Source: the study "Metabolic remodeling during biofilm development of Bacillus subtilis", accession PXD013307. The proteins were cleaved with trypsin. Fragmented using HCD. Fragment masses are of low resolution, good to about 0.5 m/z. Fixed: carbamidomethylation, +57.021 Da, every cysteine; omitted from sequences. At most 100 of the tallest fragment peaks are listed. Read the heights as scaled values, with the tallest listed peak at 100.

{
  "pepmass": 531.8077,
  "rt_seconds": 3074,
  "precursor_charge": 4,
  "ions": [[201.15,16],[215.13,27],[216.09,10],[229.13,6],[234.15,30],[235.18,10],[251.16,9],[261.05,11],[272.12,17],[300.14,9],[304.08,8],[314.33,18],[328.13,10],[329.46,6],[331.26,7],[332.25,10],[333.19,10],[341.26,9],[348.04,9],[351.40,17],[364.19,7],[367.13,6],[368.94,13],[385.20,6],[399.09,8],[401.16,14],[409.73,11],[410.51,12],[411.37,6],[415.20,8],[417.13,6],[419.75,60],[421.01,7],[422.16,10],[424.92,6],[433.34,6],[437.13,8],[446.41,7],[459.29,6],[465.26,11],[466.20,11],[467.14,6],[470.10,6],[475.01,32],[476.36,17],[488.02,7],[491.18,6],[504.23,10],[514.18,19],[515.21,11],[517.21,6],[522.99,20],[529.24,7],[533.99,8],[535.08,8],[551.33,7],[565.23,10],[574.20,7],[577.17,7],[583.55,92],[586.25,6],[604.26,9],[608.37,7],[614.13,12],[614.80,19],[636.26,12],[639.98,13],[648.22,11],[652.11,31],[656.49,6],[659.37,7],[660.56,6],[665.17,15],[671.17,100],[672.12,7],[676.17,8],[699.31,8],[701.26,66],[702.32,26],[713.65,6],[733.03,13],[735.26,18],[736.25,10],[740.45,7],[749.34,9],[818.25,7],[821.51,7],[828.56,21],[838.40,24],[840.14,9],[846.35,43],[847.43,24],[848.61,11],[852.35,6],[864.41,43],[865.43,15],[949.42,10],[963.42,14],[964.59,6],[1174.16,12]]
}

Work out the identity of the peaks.
234.15 (y2) | 446.41 (y4) | 517.21 (y5) | 604.26 (y6) | 701.26 (y7) | 351.40 (y7²⁺) | 838.40 (y8) | 419.75 (y8²⁺) | 583.55 (y11²⁺) | 639.98 (y12²⁺) | 713.65 (y13²⁺) | 828.56 (y15²⁺) | 652.11 (y18³⁺) | 671.17 (y19³⁺) | 341.26 (b4) | 699.31 (b7) | 846.35 (b8) | 840.14 (b16²⁺) | 586.25 (y6-H2O) | 476.36 (y9²⁺ or y13³⁺) | 702.32 (y7 isotope) | 847.43 (b8 isotope)

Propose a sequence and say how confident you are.
LGLGKDDFITLIHPSAIVSK (confidence 99%)

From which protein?
UDP-N-acetylbacillosamine N-acetyltransferase (epsM, P71063), residues 82 to 101.

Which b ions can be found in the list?
b4, b7, b8 and b16.

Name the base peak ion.
Assignment for m/z 671.17: y19³⁺, i.e. the last 19 residues (GLGKDDFITLIHPSAIVSK), charge 3+.